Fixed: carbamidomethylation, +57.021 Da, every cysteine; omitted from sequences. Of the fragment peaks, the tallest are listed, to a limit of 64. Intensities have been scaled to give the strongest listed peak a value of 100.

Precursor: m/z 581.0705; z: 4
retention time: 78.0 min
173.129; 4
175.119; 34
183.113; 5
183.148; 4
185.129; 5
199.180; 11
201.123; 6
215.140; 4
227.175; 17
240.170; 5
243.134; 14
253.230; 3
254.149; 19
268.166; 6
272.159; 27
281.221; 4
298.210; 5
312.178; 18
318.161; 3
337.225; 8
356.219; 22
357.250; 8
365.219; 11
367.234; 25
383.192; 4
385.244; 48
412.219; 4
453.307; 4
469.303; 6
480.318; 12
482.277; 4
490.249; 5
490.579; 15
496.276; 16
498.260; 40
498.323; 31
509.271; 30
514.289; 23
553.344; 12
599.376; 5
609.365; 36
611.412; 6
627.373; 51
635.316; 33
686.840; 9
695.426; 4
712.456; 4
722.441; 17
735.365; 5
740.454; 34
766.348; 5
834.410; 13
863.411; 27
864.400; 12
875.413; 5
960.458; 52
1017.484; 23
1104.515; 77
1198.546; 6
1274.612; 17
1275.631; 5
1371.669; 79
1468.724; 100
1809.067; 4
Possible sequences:
1) ISAILLEIPPGISGPPMHWHR 0.99
PTMs: none; Formula: C108H169N29O26S; Calculated monoisotopic mass: 2320.2514 Da; Precursor mass error: +0.6 ppm; Intensity explained: 78%; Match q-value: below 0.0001; Source protein: Cupin type-2 domain-containing protein (SMACR_07932, A0A8S8ZHA2); Residues: 40-60; Species: Sordaria macrospora; Order taken from the database: I1-S2, G11-I12
Explained peaks: 173.129 = a2, 175.119 = y1, 183.113 = b2-H2O, 185.129 = int(AI), 199.180 = int(IL-CO), 201.123 = b2, 215.140 = int(LE-CO), 227.175 = int(IL), 243.134 = int(LE), 254.149 = b3-H2O, 268.166 = int(PGI), 272.159 = b3, 298.210 = int(AIL), 312.178 = y2, 318.161 = y4(2+), 356.219 = int(LLE), 357.250 = a4, 365.219 = int(IPPG), 367.234 = b4-H2O, 385.244 = b4, 412.219 = int(PGISG), 469.303 = int(ILLE), 480.318 = b5-H2O, 490.249 = y13(3+), 498.260 = y3, 498.323 = b5, 509.271 = int(PPGISG), 611.412 = b6, 635.316 = y4, 712.456 = a7, 722.441 = b7-H2O, 740.454 = b7, 766.348 = y5, 863.411 = y6, 960.458 = y7, 1017.484 = y8, 1104.515 = y9, 1274.612 = y11, 1371.669 = y12, 1468.724 = y13

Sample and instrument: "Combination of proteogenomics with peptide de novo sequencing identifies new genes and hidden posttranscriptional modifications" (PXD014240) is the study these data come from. Taxon: Sordaria macrospora. Experimental condition: strain: R19027 (wild type); genotype: wild type; genome: PRJNA391581; material: mycelium; time: 7 days; medium: BMM liquid medium; method: trypsin digestion, pH 8. Protein digestion was performed with trypsin.